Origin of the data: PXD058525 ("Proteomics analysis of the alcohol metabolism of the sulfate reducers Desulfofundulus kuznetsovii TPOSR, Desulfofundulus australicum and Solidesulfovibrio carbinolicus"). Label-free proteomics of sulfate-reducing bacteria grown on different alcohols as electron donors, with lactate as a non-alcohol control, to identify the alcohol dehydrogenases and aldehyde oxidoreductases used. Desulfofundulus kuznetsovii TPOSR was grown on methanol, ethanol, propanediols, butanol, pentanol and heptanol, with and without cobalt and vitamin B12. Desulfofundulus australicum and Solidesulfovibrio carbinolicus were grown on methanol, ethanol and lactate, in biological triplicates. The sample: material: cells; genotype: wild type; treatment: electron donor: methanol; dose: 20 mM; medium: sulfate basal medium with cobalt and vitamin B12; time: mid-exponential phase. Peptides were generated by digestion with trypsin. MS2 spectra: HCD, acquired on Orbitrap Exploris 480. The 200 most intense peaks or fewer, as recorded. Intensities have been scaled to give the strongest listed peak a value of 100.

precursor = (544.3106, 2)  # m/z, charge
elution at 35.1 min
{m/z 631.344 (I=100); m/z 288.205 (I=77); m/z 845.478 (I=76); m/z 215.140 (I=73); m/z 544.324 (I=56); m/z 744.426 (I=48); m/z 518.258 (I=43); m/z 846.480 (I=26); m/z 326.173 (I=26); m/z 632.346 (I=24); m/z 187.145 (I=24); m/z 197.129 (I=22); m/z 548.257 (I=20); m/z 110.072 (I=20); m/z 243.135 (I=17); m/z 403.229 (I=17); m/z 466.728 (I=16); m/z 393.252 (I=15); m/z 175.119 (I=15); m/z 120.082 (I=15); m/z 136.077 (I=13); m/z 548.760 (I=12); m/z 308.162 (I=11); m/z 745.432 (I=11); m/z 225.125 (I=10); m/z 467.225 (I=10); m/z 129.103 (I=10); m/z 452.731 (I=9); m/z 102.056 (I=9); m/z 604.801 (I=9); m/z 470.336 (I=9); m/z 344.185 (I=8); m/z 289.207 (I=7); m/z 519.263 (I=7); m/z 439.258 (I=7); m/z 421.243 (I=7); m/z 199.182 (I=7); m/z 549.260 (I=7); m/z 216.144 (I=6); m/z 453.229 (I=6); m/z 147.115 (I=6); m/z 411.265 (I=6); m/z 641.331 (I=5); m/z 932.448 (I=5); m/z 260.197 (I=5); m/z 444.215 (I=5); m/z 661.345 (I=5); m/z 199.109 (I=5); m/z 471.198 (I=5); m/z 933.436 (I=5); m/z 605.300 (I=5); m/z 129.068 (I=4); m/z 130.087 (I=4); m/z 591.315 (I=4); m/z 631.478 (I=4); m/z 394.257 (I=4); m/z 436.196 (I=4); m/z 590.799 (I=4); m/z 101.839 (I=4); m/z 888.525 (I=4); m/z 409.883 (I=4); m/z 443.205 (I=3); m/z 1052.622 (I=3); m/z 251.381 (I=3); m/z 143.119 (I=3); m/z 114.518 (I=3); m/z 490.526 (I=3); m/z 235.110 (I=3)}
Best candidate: ELTLLDDIR
How sure: 90%
Other possibilities: none in contention
Theoretical neutral mass: 1086.5921 Da | Source protein: Valine--tRNA ligase (valS, A0A4P6HFE9) | Location: 331-339 | Measured neutral mass: 1086.607 Da
Explained peaks: 175.119 y1 +R, 288.205 y2 +I, 403.229 y3 +D, 518.258 y4 +D, 631.344 y5 +L, 744.426 y6 +L, 845.478 y7 +T, 243.135 b2 +EL, 344.185 b3 +T, 225.125 b2-H2O, 326.173 b3-H2O, 439.258 b4-H2O, 102.056 a1, 215.140 a2, 216.144 a2 isotope, 289.207 y2 isotope, 519.263 y4 isotope, 632.346 y5 isotope, 745.432 y6 isotope, 846.480 y7 isotope